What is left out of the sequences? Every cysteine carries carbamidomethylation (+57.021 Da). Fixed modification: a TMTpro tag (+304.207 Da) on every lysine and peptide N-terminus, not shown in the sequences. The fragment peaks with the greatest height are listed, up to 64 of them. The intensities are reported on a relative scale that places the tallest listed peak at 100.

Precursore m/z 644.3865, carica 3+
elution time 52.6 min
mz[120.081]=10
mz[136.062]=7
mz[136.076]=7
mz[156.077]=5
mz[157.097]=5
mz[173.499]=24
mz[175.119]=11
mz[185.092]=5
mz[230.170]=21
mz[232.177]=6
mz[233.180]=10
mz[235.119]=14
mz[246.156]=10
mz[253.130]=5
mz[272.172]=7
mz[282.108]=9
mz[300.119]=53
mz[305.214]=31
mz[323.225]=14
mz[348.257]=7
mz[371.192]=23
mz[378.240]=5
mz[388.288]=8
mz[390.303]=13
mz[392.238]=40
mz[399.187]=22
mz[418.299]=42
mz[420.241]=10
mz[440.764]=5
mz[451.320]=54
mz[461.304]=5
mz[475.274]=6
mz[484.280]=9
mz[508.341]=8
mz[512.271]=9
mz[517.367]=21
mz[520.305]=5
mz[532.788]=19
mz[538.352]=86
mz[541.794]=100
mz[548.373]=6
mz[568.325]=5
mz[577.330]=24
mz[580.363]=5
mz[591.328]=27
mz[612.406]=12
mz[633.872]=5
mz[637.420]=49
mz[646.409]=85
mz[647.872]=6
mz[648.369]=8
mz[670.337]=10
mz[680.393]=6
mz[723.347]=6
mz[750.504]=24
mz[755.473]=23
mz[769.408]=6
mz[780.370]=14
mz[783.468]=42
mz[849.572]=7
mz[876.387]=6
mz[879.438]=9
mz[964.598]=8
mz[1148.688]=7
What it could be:
* IVEHPSDVIVSK	0.99
Modified residues: only the fixed ones
Calculated mass: 1930.1385 Da
Error: -0.4 ppm
Protein match: Roundabout guidance receptor 2 (Robo2, A0ABK0LCL0)
Protein positions: 33-44
Organism: Rattus norvegicus
Assigned peaks:
mz[120.081]=10 (?)
mz[136.062]=7 (?)
mz[136.076]=7 (?)
mz[156.077]=5 (?)
mz[157.097]=5 (PS-CO internal)
mz[173.499]=24 (?)
mz[175.119]=11 (?)
mz[185.092]=5 (PS internal)
mz[230.170]=21 (?)
mz[232.177]=6 (?)
mz[233.180]=10 (?)
mz[235.119]=14 (HP internal)
mz[246.156]=10 (?)
mz[253.130]=5 (?)
mz[272.172]=7 (?)
mz[282.108]=9 (PSD-H2O internal)
mz[300.119]=53 (PSD internal)
mz[305.214]=31 (cleaved tag)
mz[323.225]=14 (?)
mz[348.257]=7 (?)
mz[371.192]=23 (?)
mz[378.240]=5 (?)
mz[388.288]=8 (?)
mz[390.303]=13 (a1)
mz[392.238]=40 (b4++)
mz[399.187]=22 (PSDV internal)
mz[418.299]=42 (b1)
mz[420.241]=10 (?)
mz[440.764]=5 (b5++)
mz[451.320]=54 (y1)
mz[461.304]=5 (?)
mz[475.274]=6 (b6-H2O++)
mz[484.280]=9 (b6++)
mz[508.341]=8 (?)
mz[512.271]=9 (PSDVI internal)
mz[517.367]=21 (b2)
mz[520.305]=5 (?)
mz[532.788]=19 (b7-H2O++)
mz[538.352]=86 (y2)
mz[541.794]=100 (b7++)
mz[548.373]=6 (?)
mz[568.325]=5 (?)
mz[577.330]=24 (?)
mz[580.363]=5 (?)
mz[591.328]=27 (b8++)
mz[612.406]=12 (?)
mz[633.872]=5 (?)
mz[637.420]=49 (y3)
mz[646.409]=85 (b3)
mz[647.872]=6 (b9++)
mz[648.369]=8 (b9++ isotope)
mz[670.337]=10 (?)
mz[680.393]=6 (?)
mz[723.347]=6 (?)
mz[750.504]=24 (y4)
mz[755.473]=23 (a4)
mz[769.408]=6 (?)
mz[780.370]=14 (?)
mz[783.468]=42 (b4)
mz[849.572]=7 (y5)
mz[876.387]=6 (?)
mz[879.438]=9 (?)
mz[964.598]=8 (y6)
mz[1148.688]=7 (y8)

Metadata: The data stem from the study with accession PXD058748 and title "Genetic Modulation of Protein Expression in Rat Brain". The sample material stems from Rattus norvegicus. Sample conditions: material: whole brain. The peptides come from proteins digested with trypsin. Fragmentation was carried out by HCD, with Orbitrap Fusion as the instrument.